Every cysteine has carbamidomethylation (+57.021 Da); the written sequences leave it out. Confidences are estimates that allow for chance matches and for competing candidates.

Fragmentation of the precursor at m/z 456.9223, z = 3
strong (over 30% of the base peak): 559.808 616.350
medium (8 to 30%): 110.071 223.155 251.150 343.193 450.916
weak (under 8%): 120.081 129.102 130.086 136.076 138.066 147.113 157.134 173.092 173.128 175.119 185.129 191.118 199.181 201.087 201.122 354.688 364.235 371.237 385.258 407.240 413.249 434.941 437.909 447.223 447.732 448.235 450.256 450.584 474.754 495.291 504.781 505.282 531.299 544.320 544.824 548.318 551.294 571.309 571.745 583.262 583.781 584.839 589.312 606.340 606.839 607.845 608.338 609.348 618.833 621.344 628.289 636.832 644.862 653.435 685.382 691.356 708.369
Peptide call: HLGLTRMNISAR [confident]
Modified residues: none; Precursor mass error: -0.4 ppm; Share of listed intensity explained: 65%
Assigned peaks:
559.808: y10++
616.350: y11++
110.071: H immonium
251.150: b2
223.155: a2
450.916: precursor-H2O+++
175.119: y1
531.299: y9++
474.754: y8++
551.294: y10-NH3++
201.122: int(IS)
173.128: int(IS-CO)
691.356: y6
589.312: b11-NH3++

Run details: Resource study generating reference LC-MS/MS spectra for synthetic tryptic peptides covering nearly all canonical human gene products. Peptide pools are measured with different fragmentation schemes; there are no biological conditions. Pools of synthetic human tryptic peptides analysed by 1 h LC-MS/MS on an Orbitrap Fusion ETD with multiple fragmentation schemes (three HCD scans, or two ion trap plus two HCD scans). Conditions of this sample: run type: standard. Fragmentation | HCD. The peptides are synthetic standards.